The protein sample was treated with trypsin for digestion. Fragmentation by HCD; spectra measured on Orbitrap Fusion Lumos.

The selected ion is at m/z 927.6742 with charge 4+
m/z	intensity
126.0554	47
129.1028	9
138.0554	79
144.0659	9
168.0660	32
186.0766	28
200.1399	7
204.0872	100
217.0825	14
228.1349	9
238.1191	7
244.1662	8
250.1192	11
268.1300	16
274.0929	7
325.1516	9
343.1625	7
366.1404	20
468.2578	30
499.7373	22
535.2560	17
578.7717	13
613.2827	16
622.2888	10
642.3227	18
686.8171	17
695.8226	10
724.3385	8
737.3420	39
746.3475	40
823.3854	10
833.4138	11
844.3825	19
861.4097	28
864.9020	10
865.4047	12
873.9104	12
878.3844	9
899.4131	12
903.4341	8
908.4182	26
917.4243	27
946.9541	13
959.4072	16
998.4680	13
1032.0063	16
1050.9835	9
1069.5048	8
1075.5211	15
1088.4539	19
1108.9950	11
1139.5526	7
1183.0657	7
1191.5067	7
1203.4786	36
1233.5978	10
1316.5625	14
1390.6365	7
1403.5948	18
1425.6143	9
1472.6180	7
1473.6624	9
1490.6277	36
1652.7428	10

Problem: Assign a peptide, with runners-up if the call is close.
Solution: SRGEGSSSLHASSFTPGTSPTSVSSLDEDSDSSPSHK, 99%

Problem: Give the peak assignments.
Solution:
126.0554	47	?
129.1028	9	y1-18
138.0554	79	?
144.0659	9	?
168.0660	32	?
186.0766	28	?
200.1399	7	?
204.0872	100	?
217.0825	14	?
228.1349	9	?
238.1191	7	?
244.1662	8	?
250.1192	11	?
268.1300	16	?
274.0929	7	?
325.1516	9	?
343.1625	7	int. PGTS
366.1404	20	?
468.2578	30	y4
499.7373	22	b10^2+
535.2560	17	b11^2+
578.7717	13	b12^2+
613.2827	16	b13-18^2+
622.2888	10	b13^2+
642.3227	18	y6
686.8171	17	b14-18^2+
695.8226	10	b14^2+
724.3385	8	?
737.3420	39	b15-18^2+
746.3475	40	b15^2+
823.3854	10	b17^2+
833.4138	11	a9
844.3825	19	y8
861.4097	28	b9
864.9020	10	b18-18^2+
865.4047	12	b18-18^2+ 13C
873.9104	12	b18^2+
878.3844	9	?
899.4131	12	?
903.4341	8	?
908.4182	26	b19-18^2+
917.4243	27	b19^2+
946.9541	13	?
959.4072	16	y9
998.4680	13	b10
1032.0063	16	?
1050.9835	9	b22-18^2+
1069.5048	8	b11
1075.5211	15	?
1088.4539	19	y10
1108.9950	11	y22^2+
1139.5526	7	?
1183.0657	7	?
1191.5067	7	?
1203.4786	36	y11
1233.5978	10	?
1316.5625	14	y12
1390.6365	7	b14
1403.5948	18	y13
1425.6143	9	?
1472.6180	7	y14-18
1473.6624	9	b15-18
1490.6277	36	y14
1652.7428	10	?